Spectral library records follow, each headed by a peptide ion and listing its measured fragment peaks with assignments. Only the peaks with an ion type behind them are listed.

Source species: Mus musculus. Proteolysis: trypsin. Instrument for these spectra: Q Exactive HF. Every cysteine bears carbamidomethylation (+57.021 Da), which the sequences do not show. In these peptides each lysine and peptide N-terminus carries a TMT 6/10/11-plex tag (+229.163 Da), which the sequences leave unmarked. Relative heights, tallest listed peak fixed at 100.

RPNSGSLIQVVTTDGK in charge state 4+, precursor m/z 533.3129
> [230.170,96] cleaved tag
> [376.276,35] y1+
> [414.730,32] b6++
> [433.297,85] y2+
> [471.272,99] b7++
> [527.814,81] b8++
> [548.324,44] y3+
> [591.844,100] b9++
> [649.371,18] y4+
> [682.400,17] b11-NH3++
> [750.420,32] y5+
> [828.453,15] b6+
> [913.542,16] a7+
> [941.538,32] b7+
> [1026.627,11] a8+
> [1054.621,17] b8+
> [1182.681,7] b9+
Confidence in the match: 99%

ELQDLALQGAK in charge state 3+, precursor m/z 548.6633
> [230.170,95] cleaved tag
> [242.150,5] int. LQ
> [244.158,5] y3-NH3++
> [331.218,5] a1+
> [359.213,17] b1+
> [376.276,100] y1+
> [447.313,19] y2+
> [472.297,15] b2+
> [486.323,5] y3-H2O+
> [487.308,21] y3-NH3+
> [504.334,95] y3+
> [600.355,10] b3+
> [614.380,2] y4-H2O+
> [615.366,10] y4-NH3+
> [632.395,9] y4+
> [715.383,87] b4+
> [800.472,2] a5+
> [828.466,21] b5+
> [899.507,10] b6+
Confidence in the match: 99%

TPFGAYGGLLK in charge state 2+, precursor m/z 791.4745
> [120.081,3] immonium F
> [136.076,5] immonium Y
> [205.097,2] int. FG
> [217.134,14] int. PF-CO
> [228.135,2] int. GGL
> [230.171,100] cleaved tag
> [245.129,6] int. PF
> [276.134,2] int. FGA
> [278.114,2] int. YGG
> [302.150,16] int. PFG
> [303.223,38] a1+
> [331.218,36] b1+
> [359.250,1] y1-NH3+
> [373.188,10] int. PFGA
> [376.276,31] y1+
> [391.197,1] int. YGGL
> [489.360,15] y2+
> [536.251,2] int. PFGAY
> [547.345,4] a3+
> [575.340,4] b3+
> [602.445,5] y3+
> [632.362,7] b4+
> [659.466,6] y4+
> [675.404,4] a5+
> [703.398,6] b5+
> [716.488,15] y5+
> [838.469,2] a6+
> [866.462,2] b6+
> [879.551,8] y6+
> [923.484,2] b7+
> [950.591,2] y7+
> [980.506,4] b8+
> [1007.610,6] y8+
> [1065.595,2] a9+
> [1093.593,2] b9+
> [1154.679,2] y9+
> [1155.680,2] y9+ M+1
> [1251.731,7] y10+
> [1252.735,10] y10+ M+1
Confidence in the match: 99%

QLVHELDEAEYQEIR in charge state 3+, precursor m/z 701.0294
> [136.076,10] immonium Y
> [158.092,7] y1-NH3+
> [175.119,20] y1+
> [201.087,4] int. EA
> [230.170,23] cleaved tag
> [239.114,4] int. HE-CO
> [240.098,2] int. QE-H2O
> [245.077,6] int. DE
> [249.098,5] int. HE-H2O
> [258.108,5] int. QE
> [267.109,7] int. HE
> [271.176,4] y2-NH3+
> [288.203,20] y2+
> [292.129,6] int. YQ
> [316.114,5] int. DEA
> [330.129,2] int. EAE
> [330.234,6] a1+
> [340.150,3] int. ELD-H2O
> [354.224,29] b4++
> [358.160,2] int. ELD
> [358.229,43] b1+
> [364.150,2] int. AEY
> [403.161,3] int. EYQ-H2O
> [418.745,21] b5++
> [421.172,5] int. EYQ
> [443.318,10] a2+
> [445.156,3] int. DEAE
> [471.313,73] b2+
> [532.801,10] b7++
> [542.387,13] a3+
> [545.305,3] y4+
> [570.381,100] b3+
> [597.321,4] b8++
> [679.445,3] a4+
> [707.440,7] b4+
> [708.368,14] y5+
> [819.400,2] y6-H2O+
> [836.484,2] b5+
> [837.411,6] y6+
> [908.448,8] y7+
> [1019.477,4] y8-H2O+
> [1037.489,9] y8+
> [1152.518,9] y9+
> [1265.601,5] y10+
> [1394.639,3] y11+
Confidence in the match: 99%

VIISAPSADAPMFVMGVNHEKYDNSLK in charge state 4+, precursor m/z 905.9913
> [120.081,16] immonium F
> [141.102,6] int. AP-CO
> [157.097,7] int. GV
> [167.082,12] int. PS-H2O
> [169.097,3] int. AP
> [185.092,13] int. PS
> [201.106,25] int. PM-CO
> [229.101,37] int. PM
> [230.170,69] cleaved tag
> [238.119,15] int. SAP-H2O
> [256.129,8] int. SAP
> [279.116,3] int. MF
> [301.244,10] a1+
> [329.238,41] b1+
> [371.156,71] int. PSAD
> [376.169,31] int. PMF
> [376.276,32] y1+
> [442.194,14] int. PSADA
> [442.323,44] b2+
> [475.237,3] int. PMFV
> [489.359,8] y2+
> [555.407,38] b3+
> [576.392,10] y3+
> [624.428,30] b4-H2O+
> [642.439,66] b4+
> [663.395,12] y7++
> [685.482,11] a5+
> [690.435,24] y4+
> [695.465,45] b5-H2O+
> [713.476,100] b5+
> [727.914,6] y8++
> [796.447,10] y9++
> [805.461,9] y5+
> [853.469,12] y10++
> [879.550,3] b7-H2O+
> [922.999,6] y12-NH3++
> [931.512,16] y12++
> [968.523,7] y6+
> [997.031,13] y13++
> [1046.567,9] y14++
> [1083.624,27] b9+
> [1154.663,23] b10+
> [1234.143,3] y17++
> [1325.782,7] y7+
Confidence in the match: 99%